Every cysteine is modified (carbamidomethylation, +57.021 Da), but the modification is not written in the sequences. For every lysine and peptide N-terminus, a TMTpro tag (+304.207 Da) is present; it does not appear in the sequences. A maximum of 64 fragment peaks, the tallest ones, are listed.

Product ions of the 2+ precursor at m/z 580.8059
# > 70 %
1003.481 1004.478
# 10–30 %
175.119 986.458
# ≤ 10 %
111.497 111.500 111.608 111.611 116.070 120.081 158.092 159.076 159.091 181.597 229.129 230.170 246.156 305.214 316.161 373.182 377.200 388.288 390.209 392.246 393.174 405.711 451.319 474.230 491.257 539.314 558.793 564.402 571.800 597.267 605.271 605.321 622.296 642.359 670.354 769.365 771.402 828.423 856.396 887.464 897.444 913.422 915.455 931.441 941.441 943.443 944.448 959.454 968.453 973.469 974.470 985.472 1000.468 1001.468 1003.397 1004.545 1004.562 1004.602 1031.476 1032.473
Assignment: SFMTGSAR
P(correct): 0.99
Modifications: only the fixed ones; Matched intensity: 23%; Backbone bonds with an ion: 7 of 7; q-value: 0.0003; Organism: Mus musculus; Observed mass: 1159.597 Da; Residues whose order the peaks leave open: none
Matched peaks: 120.081 = imm. F | 158.092 = y1-NH3 | 175.119 = y1 | 229.129 = y2-NH3 | 246.156 = y2 | 305.214 = intact tag | 316.161 = y3-NH3 | 373.182 = y4-NH3 | 390.209 = y4 | 392.246 = b1 | 474.230 = y5-NH3 | 491.257 = y5 | 539.314 = b2 | 571.800 = parent-H2O++ | 605.271 = y6-NH3 | 622.296 = y6 | 642.359 = a3 | 670.354 = b3 | 769.365 = y7 | 771.402 = b4 | 828.423 = b5 | 887.464 = a6 | 897.444 = b6-H2O | 915.455 = b6

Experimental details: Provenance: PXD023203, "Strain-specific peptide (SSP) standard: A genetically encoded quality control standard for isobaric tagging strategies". Species sampled: Mus musculus. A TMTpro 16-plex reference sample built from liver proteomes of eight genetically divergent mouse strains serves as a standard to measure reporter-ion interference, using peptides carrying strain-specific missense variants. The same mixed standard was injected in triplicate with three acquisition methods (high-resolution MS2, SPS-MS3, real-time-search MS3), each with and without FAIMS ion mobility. Mouse liver proteins digested with trypsin, peptides labelled with TMTpro 16-plex, pooled 1:1 across channels, C18 SPE; Orbitrap Eclipse LC-MS with hrMS2, SPS-MS3 or RTS-MS3 acquisition, with or without FAIMS. Sample conditions: material: liver; mixed channels: liver from 8 mouse strains (129S1/SvImJ, A/J, C57BL/6J, CAST/EiJ, NOD/ShiLtJ, NZO/HlLtJ, PWK/PhJ, WSB/EiJ). Digestion protease: trypsin. Tandem mass spectra were obtained on Orbitrap Eclipse by means of HCD fragmentation.